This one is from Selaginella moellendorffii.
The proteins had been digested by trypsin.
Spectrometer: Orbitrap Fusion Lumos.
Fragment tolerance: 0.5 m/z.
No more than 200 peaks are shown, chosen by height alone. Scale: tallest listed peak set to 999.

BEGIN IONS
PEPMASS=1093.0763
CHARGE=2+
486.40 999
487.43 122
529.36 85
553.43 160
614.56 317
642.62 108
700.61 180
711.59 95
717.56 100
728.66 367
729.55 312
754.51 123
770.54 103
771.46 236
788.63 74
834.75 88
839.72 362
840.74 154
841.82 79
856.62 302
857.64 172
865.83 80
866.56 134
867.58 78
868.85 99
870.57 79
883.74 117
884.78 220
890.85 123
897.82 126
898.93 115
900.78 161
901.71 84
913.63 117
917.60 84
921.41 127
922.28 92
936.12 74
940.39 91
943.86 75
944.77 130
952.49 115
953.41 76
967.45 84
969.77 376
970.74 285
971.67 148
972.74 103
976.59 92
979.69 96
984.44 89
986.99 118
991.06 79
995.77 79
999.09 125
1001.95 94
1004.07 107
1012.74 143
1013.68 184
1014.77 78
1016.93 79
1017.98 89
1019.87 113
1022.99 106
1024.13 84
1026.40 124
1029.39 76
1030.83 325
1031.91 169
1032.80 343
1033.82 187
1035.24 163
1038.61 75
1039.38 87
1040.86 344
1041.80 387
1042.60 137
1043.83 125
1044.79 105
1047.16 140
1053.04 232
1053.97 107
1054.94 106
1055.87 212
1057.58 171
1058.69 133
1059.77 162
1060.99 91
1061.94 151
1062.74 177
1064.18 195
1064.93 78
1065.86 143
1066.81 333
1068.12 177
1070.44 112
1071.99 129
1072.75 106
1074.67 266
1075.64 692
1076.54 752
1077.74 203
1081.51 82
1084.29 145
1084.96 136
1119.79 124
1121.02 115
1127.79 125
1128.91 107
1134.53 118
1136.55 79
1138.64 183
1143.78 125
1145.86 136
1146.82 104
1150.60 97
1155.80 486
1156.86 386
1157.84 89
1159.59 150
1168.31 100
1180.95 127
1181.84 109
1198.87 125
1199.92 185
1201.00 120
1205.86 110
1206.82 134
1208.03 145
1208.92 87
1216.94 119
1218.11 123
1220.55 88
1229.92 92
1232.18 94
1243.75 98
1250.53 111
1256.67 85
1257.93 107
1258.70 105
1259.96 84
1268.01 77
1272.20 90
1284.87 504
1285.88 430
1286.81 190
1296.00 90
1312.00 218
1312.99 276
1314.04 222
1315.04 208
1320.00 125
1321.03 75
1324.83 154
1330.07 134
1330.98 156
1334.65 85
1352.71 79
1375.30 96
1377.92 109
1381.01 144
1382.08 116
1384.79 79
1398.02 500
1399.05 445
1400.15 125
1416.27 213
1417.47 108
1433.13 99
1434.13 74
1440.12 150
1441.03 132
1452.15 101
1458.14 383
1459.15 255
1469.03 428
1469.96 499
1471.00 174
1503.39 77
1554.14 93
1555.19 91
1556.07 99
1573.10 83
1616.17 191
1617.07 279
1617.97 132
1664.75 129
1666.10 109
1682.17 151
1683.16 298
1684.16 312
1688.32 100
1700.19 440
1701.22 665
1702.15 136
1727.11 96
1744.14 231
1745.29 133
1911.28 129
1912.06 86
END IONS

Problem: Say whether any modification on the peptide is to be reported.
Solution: No.

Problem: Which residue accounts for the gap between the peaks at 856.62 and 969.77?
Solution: Gap of 113.15 observed, consistent with residue mass 113.08 for leucine or isoleucine (L/I).

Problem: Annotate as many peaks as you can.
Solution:
- 486.40: y4
- 487.43: y4 13C
- 614.56: y6
- 700.61: b7-NH3
- 711.59: y7-NH3
- 717.56: b7
- 728.66: y7
- 788.63: b8
- 839.72: y8-NH3
- 840.74: y8-NH3 13C
- 856.62: y8
- 857.64: y8 13C
- 883.74: b9-H2O
- 884.78: b9-NH3
- 969.77: y9
- 970.74: y9 13C
- 1012.74: b10-H2O
- 1029.39: y20++
- 1030.83: b10
- 1031.91: b10 13C
- 1040.86: y10
- 1084.29: parent-H2O++
- 1127.79: b11-H2O
- 1128.91: b11-H2O 13C
- 1145.86: b11
- 1146.82: b11 13C
- 1155.80: y11
- 1156.86: y11 13C
- 1198.87: b12-H2O
- 1216.94: b12
- 1268.01: y12-NH3
- 1284.87: y12
- 1285.88: y12 13C
- 1398.02: y13
- 1399.05: y13 13C
- 1458.14: b14
- 1459.15: b14 13C
- 1469.03: y14
- 1616.17: y15
- 1700.19: b17
- 1727.11: y17-NH3
- 1744.14: y17
- 1745.29: y17 13C

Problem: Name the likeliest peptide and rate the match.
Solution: QLSLGAFALEDALQNGAPIEK
Estimated confidence: 0.99

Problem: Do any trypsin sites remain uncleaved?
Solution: Count: 0.